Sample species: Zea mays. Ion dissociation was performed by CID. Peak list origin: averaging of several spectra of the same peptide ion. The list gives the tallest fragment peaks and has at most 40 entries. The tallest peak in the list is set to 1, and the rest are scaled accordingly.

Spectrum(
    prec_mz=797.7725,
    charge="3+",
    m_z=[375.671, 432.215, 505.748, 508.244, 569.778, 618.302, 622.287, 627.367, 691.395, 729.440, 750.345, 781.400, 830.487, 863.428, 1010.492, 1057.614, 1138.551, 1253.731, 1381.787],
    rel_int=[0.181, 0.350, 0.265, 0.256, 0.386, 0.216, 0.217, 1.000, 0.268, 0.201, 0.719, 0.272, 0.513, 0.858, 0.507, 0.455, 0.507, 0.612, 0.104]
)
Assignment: AHEAVNQLFQPVNLTLEQLVK
Est. probability: 99%
Intensity explained: 100%; Order taken from the database: A1-V5, N13-L14, L16-K21
Fragment annotation:
375.671	b7^2
432.215	b8^2
505.748	b9^2
508.244	b5
569.778	b10^2
618.302	b11^2
622.287	b6
627.367	y11^2
691.395	y12^2
729.440	y6
750.345	b7
781.400	b14^2
830.487	y7
863.428	b8
1010.492	b9
1057.614	y9
1138.551	b10
1253.731	y11
1381.787	y12